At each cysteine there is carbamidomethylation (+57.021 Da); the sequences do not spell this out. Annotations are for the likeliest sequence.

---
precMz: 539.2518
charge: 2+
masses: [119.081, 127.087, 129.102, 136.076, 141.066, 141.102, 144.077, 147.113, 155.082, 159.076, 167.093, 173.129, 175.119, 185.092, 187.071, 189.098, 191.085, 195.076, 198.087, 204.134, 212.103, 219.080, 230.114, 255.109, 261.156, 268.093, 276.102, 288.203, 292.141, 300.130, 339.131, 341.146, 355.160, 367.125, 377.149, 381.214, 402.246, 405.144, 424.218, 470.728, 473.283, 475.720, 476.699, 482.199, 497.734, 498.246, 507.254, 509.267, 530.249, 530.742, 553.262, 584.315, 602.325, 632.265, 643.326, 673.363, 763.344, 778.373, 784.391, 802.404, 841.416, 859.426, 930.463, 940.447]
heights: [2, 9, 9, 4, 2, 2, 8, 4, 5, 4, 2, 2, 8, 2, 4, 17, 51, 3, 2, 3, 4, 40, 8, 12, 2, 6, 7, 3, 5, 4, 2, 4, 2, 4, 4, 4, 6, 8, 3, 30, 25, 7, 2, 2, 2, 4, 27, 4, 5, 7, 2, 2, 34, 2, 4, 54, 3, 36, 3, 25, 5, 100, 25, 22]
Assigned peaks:
mz,ion
175.119,y1
288.203,y2
402.246,y3
473.283,y4
602.325,y5
673.363,y6
802.404,y7
859.426,y8
930.463,y9
219.080,b2
276.102,b3
405.144,b4
584.315,y5-H2O
784.391,y7-H2O
841.416,y8-H2O
155.082,b2-CH4SO
212.103,b3-CH4SO
341.146,b4-CH4SO
191.085,a2
377.149,a4
507.254,p-CH4SO^2
530.249,p-H2O^2
530.742,p-NH3^2
159.076,internal GE-CO
187.071,internal GE
Ranked matches:
#1 M[Oxidation]AGEAEANLR - 99%
Modifications: oxidation on M1; Monoisotopic mass: 1076.4921 Da; Backbone bonds with an ion: 9 of 9; Measured neutral mass: 1076.489 Da; Residues whose order the peaks leave open: none

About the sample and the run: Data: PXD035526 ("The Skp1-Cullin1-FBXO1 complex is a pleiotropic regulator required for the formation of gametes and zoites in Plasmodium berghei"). This one is from Plasmodium berghei anka. Sample conditions: strain: ANKA; extract: anti-HA co-immunoprecipitation.